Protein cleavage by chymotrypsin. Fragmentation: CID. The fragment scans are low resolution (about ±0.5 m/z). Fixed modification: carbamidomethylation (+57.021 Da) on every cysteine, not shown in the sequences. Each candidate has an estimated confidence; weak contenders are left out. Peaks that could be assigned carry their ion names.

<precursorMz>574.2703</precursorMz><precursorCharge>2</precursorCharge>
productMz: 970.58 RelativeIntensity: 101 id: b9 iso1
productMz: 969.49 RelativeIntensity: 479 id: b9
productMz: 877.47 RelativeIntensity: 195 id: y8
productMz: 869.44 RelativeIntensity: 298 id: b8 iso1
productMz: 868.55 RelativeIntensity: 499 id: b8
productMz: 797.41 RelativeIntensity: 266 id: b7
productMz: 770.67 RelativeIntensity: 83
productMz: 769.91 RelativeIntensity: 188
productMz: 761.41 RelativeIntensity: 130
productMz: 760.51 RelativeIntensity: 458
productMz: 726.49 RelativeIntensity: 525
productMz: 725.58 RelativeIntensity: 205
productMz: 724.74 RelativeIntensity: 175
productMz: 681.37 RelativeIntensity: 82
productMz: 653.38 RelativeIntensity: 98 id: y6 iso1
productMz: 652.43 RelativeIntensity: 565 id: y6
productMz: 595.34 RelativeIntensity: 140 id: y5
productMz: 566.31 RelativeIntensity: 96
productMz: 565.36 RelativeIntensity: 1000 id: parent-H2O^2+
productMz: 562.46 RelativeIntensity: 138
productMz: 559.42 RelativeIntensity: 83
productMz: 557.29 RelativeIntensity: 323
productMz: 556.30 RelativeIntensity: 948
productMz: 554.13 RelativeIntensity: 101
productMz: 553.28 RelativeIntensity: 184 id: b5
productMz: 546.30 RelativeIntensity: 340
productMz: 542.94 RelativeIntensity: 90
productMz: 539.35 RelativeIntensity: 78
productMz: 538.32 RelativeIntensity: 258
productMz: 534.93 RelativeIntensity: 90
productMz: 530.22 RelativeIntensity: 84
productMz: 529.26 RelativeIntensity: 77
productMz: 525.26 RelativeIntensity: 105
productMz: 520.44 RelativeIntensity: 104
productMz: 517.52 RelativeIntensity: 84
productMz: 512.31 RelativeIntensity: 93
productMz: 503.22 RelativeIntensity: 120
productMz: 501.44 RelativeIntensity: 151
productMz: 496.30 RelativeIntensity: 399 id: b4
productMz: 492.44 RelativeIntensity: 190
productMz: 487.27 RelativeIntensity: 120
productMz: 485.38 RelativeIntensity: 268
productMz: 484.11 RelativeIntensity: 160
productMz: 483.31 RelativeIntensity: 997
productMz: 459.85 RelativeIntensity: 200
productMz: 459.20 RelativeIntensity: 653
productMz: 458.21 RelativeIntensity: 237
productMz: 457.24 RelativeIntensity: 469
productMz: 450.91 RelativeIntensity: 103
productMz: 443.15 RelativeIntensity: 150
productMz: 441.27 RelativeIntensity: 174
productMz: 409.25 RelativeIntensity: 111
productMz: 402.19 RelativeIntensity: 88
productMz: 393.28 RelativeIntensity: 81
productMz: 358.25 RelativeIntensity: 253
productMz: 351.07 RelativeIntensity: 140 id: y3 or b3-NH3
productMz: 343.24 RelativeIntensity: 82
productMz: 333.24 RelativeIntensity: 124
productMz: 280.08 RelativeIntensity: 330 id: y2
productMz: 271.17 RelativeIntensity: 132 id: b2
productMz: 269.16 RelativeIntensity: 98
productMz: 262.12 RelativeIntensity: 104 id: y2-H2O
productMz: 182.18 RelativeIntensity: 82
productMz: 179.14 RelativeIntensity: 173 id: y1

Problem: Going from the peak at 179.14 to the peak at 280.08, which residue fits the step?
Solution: The spacing comes out at 100.94. That corresponds to threonine (T), residue mass 101.05.

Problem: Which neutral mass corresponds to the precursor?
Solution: The m/z less the proton mass (1.00728), all multiplied by 2, is 1146.526 Da.

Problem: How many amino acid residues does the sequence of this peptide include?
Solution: Number of residues: 10.

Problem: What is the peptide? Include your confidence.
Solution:
1) RNPQGPFATC	99%

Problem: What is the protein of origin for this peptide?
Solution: IgGFc-binding protein (FCGBP, Q9Y6R7), residues 5054 to 5063.

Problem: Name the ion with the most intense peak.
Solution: m/z 565.36 corresponds to parent-H2O^2+, i.e. the whole peptide after loss of water.

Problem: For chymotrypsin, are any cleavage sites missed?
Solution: 1: after F7.

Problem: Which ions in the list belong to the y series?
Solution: y1, y2, y5, y6 and y8.